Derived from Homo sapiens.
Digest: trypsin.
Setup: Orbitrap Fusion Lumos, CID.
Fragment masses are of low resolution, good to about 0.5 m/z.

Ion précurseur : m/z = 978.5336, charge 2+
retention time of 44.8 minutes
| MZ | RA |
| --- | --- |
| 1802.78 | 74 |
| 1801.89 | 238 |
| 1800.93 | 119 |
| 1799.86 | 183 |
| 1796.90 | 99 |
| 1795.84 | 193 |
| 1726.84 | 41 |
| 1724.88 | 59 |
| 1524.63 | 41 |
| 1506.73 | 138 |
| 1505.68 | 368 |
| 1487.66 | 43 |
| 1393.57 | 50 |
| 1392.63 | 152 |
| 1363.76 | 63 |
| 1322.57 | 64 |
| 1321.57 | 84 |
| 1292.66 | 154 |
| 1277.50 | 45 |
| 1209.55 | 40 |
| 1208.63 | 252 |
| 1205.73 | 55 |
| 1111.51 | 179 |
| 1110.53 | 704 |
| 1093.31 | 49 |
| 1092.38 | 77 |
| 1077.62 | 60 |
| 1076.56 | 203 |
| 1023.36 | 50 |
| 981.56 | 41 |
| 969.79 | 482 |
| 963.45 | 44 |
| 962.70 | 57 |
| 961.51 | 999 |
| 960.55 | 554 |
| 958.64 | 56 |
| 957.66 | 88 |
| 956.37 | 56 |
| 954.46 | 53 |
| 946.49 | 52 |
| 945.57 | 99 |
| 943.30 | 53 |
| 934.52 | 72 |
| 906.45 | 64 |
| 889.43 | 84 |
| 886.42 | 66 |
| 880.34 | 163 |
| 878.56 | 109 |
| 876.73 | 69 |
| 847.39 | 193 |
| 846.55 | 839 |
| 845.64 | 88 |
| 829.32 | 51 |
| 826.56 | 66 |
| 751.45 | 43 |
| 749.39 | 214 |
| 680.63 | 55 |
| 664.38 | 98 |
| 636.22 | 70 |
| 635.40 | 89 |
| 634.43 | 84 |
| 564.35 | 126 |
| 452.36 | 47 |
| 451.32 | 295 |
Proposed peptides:
1. [TMTpro]-SSNASETEPNAIK[TMTpro] (prob. 99%)
Modified residues: a TMTpro tag on the N-terminus and a TMTpro tag on K13 | Elemental formula: C70[13C]14H140N18[15N]4O30 | Error: +3.6 ppm | Intensity explained: 53% | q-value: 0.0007 | Species: Homo sapiens | Neutral mass: 1955.053 Da
Peak assignments:
m/z 451.32: y1
m/z 452.36: y1 13C
m/z 564.35: y2
m/z 635.40: y3
m/z 664.38: b4
m/z 749.39: y4
m/z 751.45: b5
m/z 846.55: y5
m/z 847.39: y5 13C
m/z 880.34: b6
m/z 969.79: p-H2O^2+
m/z 981.56: b7
m/z 1076.56: y7
m/z 1077.62: y7 13C
m/z 1092.38: b8-H2O
m/z 1093.31: b8-H2O 13C
m/z 1110.53: b8
m/z 1111.51: b8 13C
m/z 1205.73: y8
m/z 1292.66: y9
m/z 1321.57: b10
m/z 1322.57: b10 13C
m/z 1363.76: y10
m/z 1392.63: b11
m/z 1393.57: b11 13C
m/z 1487.66: b12-H2O
m/z 1505.68: b12
m/z 1506.73: b12 13C